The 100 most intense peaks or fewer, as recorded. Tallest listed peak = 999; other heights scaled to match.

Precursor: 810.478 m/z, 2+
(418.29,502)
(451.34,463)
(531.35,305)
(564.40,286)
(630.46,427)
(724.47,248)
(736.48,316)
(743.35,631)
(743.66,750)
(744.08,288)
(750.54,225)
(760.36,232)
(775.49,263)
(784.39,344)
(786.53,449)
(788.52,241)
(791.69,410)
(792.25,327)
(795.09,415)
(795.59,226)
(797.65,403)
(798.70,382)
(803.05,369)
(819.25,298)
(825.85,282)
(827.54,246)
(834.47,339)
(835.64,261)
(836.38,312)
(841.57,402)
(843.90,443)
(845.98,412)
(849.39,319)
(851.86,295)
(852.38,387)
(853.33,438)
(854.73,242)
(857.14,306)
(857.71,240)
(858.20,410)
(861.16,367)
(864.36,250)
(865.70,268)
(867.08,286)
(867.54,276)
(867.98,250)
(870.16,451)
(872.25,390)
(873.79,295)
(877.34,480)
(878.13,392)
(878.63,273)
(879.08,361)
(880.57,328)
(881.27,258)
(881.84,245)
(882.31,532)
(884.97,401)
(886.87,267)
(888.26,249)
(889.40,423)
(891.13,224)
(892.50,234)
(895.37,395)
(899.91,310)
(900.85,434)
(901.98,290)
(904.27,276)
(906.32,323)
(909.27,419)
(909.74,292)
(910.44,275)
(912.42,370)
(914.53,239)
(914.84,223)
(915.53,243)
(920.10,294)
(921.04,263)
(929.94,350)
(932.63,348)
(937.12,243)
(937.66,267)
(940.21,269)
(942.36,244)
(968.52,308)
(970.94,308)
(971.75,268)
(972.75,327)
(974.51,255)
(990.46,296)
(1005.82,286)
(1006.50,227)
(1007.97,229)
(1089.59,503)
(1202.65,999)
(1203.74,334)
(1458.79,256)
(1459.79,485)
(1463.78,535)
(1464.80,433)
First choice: [TMTpro]-IIVLWTANTER 0.90
PTMs: a TMTpro tag on the N-terminus
Theoretical neutral mass: 1618.9367 Da
Precursor neutral mass: 1618.941 Da
Order not shown by the fragments: W5-R11
Peaks accounted for: y7 (877.34); y8 (990.46); y9 (1089.59); y10 (1202.65); b1 (418.29); b2 (531.35); b3 (630.46); b4 (743.66); y10 M+1 (1203.74)

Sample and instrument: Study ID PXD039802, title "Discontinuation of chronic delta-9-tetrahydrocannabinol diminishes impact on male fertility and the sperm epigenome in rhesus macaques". Material from Macaca mulatta was analysed. Conditions of this sample: run type: fraction series; material: seminal fluid; mixed conditions: pre-THC, moderate THC, heavy THC and post-discontinuation samples plus pooled reference. Peptides were generated by digestion with trypsin. The data come from Orbitrap Fusion. MS2 resolution: low (0.5 m/z tolerance).